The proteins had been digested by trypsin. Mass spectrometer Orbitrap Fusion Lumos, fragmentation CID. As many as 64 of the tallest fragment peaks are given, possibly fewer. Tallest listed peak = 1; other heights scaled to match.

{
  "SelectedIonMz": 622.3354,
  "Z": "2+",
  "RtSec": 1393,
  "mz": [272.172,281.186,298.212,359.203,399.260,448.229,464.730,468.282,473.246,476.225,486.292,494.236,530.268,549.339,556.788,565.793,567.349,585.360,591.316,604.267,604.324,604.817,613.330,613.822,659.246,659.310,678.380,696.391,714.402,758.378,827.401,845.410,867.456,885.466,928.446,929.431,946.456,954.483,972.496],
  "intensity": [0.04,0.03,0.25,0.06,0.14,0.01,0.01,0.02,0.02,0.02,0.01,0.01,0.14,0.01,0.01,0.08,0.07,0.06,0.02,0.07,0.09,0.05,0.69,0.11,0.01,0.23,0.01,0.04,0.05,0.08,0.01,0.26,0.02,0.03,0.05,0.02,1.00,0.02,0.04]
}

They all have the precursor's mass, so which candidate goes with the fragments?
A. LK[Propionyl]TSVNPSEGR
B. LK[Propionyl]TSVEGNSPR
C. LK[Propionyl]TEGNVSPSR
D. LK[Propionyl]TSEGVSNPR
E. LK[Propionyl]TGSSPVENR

B fits best.

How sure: 90%
Ion assignments:
272.172 → y2
359.203 → y3
473.246 → y4
530.268 → y5
659.310 → y6
758.378 → y7
845.410 → y8
946.456 → y9
565.793 → y10^2+
298.212 → b2
399.260 → b3
486.292 → b4
585.360 → b5
714.402 → b6
885.466 → b8
972.496 → b9
827.401 → y8-H2O
928.446 → y9-H2O
929.431 → y9-NH3
464.730 → y9-H2O^2+
556.788 → y10-H2O^2+
281.186 → b2-NH3
468.282 → b4-H2O
567.349 → b5-H2O
696.391 → b6-H2O
867.456 → b8-H2O
954.483 → b9-H2O
613.330 → prec-H2O^2+
613.822 → prec-NH3^2+